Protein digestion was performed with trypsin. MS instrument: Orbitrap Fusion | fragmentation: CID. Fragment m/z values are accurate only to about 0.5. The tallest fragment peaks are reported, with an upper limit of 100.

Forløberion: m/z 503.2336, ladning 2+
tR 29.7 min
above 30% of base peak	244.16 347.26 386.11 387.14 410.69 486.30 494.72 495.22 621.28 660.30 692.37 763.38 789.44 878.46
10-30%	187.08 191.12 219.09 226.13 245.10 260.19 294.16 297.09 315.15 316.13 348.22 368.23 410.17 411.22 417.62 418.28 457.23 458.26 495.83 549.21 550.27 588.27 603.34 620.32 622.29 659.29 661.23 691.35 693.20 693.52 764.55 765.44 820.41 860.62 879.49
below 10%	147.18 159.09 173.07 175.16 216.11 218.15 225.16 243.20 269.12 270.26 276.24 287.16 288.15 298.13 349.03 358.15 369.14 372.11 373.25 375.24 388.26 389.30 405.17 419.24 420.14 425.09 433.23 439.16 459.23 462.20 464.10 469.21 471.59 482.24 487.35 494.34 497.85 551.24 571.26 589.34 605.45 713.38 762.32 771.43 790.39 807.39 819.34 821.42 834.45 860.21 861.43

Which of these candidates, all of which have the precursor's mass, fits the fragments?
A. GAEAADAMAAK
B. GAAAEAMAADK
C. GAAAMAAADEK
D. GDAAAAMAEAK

D, that is, GDAAAAMAEAK.

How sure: almost certain, 99%
Matched peaks: 147.18 [y_1]; 173.07 [b_2]; 216.11 [a_3]; 218.15 [y_2]; 226.13 [b_3-H2O]; 244.16 [b_3]; 287.16 [a_4]; 297.09 [b_4-H2O]; 315.15 [b_4]; 347.26 [y_3]; 368.23 [b_5-H2O]; 386.11 [b_5]; 418.28 [y_4]; 439.16 [b_6-H2O]; 457.23 [b_6]; 494.72 [parent-H2O^2]; 495.22 [parent-NH3^2]; 549.21 [y_5]; 588.27 [b_7]; 603.34 [y_6-NH3]; 620.32 [y_6]; 659.29 [b_8]; 691.35 [y_7]; 762.32 [y_8]